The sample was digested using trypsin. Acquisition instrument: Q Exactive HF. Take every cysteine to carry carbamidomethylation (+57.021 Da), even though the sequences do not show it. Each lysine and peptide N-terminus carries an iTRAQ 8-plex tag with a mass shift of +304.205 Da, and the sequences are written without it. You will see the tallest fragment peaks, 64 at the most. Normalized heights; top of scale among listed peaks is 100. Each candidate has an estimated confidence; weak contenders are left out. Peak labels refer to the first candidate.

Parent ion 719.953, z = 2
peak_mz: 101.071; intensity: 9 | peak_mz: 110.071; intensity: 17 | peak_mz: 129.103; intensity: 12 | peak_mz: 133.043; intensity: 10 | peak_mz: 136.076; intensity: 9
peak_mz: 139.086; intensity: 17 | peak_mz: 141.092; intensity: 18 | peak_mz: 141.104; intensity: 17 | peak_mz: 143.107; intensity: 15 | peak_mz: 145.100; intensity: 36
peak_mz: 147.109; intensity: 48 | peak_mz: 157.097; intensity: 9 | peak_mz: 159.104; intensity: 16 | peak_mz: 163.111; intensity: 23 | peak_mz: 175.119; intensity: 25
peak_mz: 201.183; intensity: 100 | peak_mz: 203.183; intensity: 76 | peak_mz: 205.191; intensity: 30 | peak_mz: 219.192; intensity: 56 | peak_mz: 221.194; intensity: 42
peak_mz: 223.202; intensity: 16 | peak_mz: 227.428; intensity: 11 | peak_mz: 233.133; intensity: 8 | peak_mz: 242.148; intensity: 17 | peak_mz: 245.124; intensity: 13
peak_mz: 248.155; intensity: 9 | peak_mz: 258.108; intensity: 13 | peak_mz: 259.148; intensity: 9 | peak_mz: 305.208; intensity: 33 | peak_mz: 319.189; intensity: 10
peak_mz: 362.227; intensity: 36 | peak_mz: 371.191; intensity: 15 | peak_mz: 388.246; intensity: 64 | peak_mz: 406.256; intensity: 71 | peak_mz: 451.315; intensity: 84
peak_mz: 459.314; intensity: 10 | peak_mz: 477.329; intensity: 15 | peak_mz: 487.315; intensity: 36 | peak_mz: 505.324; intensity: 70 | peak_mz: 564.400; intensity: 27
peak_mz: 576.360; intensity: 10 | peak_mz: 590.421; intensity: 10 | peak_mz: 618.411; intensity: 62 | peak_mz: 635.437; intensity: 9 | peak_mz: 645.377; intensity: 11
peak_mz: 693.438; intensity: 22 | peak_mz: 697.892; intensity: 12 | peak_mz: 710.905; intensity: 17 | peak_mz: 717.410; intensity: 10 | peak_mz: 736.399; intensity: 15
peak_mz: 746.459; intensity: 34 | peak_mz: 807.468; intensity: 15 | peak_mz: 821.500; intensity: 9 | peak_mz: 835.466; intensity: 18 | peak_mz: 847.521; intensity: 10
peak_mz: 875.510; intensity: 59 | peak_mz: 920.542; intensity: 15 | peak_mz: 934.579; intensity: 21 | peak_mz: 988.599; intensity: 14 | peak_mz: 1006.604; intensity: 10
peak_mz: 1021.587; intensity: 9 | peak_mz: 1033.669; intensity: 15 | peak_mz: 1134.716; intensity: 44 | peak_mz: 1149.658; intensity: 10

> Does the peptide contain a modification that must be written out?
No modification to report.

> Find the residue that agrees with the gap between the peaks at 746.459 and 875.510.
Delta = 129.051; match: glutamate (E) (residue mass 129.043).

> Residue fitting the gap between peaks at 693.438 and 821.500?
For a gap of 128.062, the match is glutamine (Q), with residue mass 128.059.

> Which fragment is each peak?
ion	m/z
y1 +K	451.315
y2 +L	564.400
y3 +E	693.438
y4 +Q	821.500
y5 +L	934.579
y6 +V	1033.669
b1 +T	406.256
b2 +V	505.324
b3 +L	618.411
b4 +Q	746.459
b5 +E	875.510
b6 +L	988.599
b2-H2O	487.315
a2	477.329
a3	590.421
internal-LQE	371.191
imm(Q)	101.071
whole tag	305.208

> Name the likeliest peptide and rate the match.
TVLQELK
P(correct): 0.95
Alternative assignments: n/a

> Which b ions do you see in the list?
b1, b2, b3, b4, b5 and b6.

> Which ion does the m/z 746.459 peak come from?
The ion b4 accounts for m/z 746.459: the first 4 residues (TVLQ), charge 1+.

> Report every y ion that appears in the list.
y1, y2, y3, y4, y5 and y6.